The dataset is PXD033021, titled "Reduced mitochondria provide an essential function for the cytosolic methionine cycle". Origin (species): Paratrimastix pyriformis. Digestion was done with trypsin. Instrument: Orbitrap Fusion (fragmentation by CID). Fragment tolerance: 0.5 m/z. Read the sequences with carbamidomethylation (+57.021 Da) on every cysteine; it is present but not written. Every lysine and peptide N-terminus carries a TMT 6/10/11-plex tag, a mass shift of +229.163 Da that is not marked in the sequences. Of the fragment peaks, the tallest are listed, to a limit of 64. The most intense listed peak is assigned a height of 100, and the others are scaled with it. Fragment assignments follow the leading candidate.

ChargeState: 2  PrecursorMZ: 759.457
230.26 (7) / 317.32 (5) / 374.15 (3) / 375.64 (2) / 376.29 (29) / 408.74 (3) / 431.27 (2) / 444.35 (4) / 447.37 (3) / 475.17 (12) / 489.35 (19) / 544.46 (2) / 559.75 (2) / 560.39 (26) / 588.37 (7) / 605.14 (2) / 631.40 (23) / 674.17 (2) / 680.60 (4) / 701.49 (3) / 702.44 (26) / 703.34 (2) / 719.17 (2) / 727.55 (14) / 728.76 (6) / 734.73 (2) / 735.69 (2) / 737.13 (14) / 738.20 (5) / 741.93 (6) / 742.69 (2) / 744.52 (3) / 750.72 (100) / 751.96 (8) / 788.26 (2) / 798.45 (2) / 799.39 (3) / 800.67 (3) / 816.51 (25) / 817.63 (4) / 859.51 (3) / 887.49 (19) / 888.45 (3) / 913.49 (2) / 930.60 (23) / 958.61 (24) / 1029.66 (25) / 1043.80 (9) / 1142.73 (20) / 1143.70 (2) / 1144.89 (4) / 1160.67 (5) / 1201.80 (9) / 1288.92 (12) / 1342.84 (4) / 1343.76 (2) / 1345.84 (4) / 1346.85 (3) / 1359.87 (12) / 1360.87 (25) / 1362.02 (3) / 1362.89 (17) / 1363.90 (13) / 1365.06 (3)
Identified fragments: [(750.72, "parent-H2O 2+"), (376.29, "y1"), (702.44, "y5 or b5"), (560.39, "y3"), (816.51, "y6"), (1029.66, "b9"), (958.61, "b8"), (631.40, "y4"), (930.60, "y7"), (1142.73, "b10"), (489.35, "y2"), (887.49, "b7"), (475.17, "b3"), (1201.80, "y10"), (1043.80, "y8"), (588.37, "b4"), (317.32, "b1"), (817.63, "y6 iso1"), (888.45, "b7 iso1"), (447.37, "a3"), (859.51, "a7"), (374.15, "b2"), (408.74, "y6 2+"), (799.39, "b6-NH3"), (913.49, "y7-NH3"), (1143.70, "b10 iso1"), (798.45, "b6-H2O")]
Putative peptide: SGTLNNAAALK (high, 99%)
Modifications: only the fixed ones | Calculated mass: 1516.8979 Da | Explained intensity: 67% | Cleavages seen: 9 of 10 | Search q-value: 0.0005 | Protein match: serine--tRNA ligase (PAPYR_8621, A0ABQ8UAB9) | Location: 356-366 | Measured neutral mass: 1516.899 Da | Peptide ends: one end was not made by the enzyme | Order taken from the database: N6-A7